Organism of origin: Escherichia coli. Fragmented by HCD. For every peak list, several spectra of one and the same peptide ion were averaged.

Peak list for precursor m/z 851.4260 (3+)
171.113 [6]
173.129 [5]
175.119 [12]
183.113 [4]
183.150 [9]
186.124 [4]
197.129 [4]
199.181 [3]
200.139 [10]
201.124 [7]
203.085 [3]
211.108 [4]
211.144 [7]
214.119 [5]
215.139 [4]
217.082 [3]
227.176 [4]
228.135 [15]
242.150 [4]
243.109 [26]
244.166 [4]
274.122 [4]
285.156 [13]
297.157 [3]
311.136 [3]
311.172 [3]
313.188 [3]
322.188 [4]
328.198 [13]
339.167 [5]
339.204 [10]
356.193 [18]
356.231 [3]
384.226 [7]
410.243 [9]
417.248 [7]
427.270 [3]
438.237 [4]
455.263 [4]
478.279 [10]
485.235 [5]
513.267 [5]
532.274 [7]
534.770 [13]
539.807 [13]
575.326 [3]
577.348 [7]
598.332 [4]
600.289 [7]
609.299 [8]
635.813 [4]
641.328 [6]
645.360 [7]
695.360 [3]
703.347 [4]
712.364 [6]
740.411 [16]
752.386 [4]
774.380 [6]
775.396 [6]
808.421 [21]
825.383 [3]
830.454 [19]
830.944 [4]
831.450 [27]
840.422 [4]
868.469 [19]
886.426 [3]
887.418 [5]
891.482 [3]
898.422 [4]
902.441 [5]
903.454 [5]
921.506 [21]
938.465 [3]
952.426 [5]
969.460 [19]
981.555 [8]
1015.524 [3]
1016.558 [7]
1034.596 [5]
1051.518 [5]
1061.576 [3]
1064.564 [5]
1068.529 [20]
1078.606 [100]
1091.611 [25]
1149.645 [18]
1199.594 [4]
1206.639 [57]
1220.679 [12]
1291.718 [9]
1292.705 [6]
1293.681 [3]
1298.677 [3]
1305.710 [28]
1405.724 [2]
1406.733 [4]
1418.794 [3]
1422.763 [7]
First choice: C[Carbamidomethyl]VSVEQAQEVMAAAPLQYVGVFR
Match probability: 99%
Mods: carbamidomethylation on C1
Elemental formula: C112H178N30O34S2
Monoisotopic mass: 2551.2563 Da
Intensity explained: 31%
Bond coverage: 12 of 22
Assigned peaks: y9 at 1078.61, y7 at 868.47, y10 at 1149.65, y6 at 740.41, y9++ at 539.81, y11 at 1220.68, y1 at 175.12, internal PLQ at 339.20, y4 at 478.28, internal APLQ at 410.24, y12 at 1291.72, y8 at 981.56, y5 at 577.35, y13 at 1422.76, y12 M+1 at 1292.71, internal AAA at 214.12, y2 at 322.19, internal MAA at 274.12, y13-NH3 M+1 at 1406.73, y10++ at 575.33, internal AAAP at 311.17, y9-NH3 at 1061.58, y13-NH3 at 1405.72